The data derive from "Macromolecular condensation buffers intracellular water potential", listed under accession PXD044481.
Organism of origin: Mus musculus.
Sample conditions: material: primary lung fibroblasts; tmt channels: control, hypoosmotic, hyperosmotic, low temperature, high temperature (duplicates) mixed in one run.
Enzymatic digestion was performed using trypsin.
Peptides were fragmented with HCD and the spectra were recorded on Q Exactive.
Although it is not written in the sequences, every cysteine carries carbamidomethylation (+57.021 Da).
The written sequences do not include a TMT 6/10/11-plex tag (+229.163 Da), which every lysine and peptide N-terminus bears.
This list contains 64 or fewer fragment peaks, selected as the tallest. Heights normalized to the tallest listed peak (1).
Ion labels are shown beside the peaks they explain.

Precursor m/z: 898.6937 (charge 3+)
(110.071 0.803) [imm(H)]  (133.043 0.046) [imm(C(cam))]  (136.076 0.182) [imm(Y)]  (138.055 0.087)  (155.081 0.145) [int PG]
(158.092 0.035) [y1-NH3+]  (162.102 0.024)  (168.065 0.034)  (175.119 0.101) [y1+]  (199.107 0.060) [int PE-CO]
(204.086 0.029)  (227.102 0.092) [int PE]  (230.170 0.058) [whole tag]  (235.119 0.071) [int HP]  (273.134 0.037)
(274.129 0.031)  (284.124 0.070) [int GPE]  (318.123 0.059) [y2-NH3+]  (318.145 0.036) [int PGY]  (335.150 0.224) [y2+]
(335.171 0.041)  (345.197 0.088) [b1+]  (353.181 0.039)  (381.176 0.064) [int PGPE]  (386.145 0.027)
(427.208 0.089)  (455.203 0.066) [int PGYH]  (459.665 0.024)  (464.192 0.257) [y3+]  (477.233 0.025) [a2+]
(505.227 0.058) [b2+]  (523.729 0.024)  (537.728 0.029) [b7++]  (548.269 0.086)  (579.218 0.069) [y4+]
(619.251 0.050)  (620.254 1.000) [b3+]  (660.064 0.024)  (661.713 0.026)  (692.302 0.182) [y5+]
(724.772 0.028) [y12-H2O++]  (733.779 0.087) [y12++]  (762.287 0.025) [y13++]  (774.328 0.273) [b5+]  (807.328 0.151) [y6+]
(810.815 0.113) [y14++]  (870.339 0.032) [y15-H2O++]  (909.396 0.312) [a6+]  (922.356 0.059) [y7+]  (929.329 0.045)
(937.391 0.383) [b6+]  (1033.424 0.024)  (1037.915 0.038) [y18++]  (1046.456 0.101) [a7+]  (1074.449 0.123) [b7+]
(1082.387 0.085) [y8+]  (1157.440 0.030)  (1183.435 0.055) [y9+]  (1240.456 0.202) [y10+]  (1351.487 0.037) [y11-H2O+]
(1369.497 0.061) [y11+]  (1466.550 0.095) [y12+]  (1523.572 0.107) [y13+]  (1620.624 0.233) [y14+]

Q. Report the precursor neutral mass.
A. 2693.059 Da, calculated as (m/z − 1.00728) × 3.

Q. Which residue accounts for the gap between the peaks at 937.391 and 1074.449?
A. Subtraction gives 137.058, which matches the residue mass of histidine (H) (137.059).

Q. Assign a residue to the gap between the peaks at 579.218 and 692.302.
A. Taking the difference yields 113.084, in agreement with leucine or isoleucine (L/I), residue mass 113.084.

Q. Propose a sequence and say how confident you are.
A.
1. DCDPGYHPGPEGTCDDIDECR	99%

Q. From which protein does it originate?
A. Latent-transforming growth factor beta-binding protein 4 (Ltbp4, Q8K4G1), residues 1032 to 1052.

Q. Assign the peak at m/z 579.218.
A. You are looking at y4+ at m/z 579.218, which corresponds to the last 4 residues (DECR), charge 1+.

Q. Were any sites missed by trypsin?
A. Zero missed sites.

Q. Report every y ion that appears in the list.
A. y1, y2, y3, y4, y5, y6, y7, y8, y9, y10, y11, y12, y13, y14 and y18.